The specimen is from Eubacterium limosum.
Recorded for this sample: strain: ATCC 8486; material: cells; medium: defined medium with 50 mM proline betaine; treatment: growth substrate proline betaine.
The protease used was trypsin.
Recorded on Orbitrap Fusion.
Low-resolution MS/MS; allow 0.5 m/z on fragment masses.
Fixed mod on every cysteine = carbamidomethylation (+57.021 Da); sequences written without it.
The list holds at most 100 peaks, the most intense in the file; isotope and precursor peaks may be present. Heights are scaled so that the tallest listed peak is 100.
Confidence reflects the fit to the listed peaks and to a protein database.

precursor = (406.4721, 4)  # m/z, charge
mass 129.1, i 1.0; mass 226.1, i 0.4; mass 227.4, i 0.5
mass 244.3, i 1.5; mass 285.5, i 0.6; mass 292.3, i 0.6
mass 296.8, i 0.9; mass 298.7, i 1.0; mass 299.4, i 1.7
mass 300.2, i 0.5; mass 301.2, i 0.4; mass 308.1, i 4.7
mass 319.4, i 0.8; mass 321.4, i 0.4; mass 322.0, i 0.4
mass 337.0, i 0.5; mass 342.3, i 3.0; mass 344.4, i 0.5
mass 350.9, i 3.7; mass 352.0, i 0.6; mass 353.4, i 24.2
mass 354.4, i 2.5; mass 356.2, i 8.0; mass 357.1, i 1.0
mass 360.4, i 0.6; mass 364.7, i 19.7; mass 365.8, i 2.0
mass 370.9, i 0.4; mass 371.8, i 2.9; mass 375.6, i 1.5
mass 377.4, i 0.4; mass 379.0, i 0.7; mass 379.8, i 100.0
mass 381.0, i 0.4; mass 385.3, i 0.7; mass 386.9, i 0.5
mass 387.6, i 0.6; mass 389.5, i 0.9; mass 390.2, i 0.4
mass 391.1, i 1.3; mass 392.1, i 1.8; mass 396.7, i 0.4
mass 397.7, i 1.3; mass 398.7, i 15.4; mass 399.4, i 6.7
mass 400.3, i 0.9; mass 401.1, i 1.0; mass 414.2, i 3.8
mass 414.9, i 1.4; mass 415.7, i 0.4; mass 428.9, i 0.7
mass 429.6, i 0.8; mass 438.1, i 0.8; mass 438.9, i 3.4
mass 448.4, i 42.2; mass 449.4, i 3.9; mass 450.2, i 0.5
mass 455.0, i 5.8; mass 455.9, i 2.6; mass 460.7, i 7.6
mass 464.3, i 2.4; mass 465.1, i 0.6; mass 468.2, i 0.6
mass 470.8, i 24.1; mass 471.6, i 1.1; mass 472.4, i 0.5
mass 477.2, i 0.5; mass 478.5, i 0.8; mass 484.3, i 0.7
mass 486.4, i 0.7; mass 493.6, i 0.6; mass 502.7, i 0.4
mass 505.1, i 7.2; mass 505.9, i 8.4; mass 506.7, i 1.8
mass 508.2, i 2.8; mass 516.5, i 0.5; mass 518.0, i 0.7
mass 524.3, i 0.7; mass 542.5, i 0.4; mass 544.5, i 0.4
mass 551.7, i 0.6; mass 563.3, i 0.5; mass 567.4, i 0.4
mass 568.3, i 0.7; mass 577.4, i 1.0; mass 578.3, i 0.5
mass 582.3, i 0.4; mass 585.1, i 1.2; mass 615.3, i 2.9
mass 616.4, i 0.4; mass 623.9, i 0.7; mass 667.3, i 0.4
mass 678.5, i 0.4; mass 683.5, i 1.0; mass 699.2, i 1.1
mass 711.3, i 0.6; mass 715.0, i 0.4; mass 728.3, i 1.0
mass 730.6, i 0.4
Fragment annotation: y6^2 = 342.3, y7^2 = 398.7, y8^2 = 448.4, y9^2 = 505.1, y12^3 = 460.7, b5 = 615.3, b5^2 = 308.1, b6^2 = 364.7, b7^2 = 414.2, b8^2 = 470.8, b5 13C = 616.4
Suggested sequence: KDPNCLVLTQVHAK - 99%
Modifications: only the fixed ones
Theoretical neutral mass: 1621.8610 Da
Precursor error: -1.1 ppm
Cleavages seen: 5 of 13
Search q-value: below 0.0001
Neutral mass: 1621.859 Da
Residues the ladder does not order: K1-D2, P3-C5, T9-K14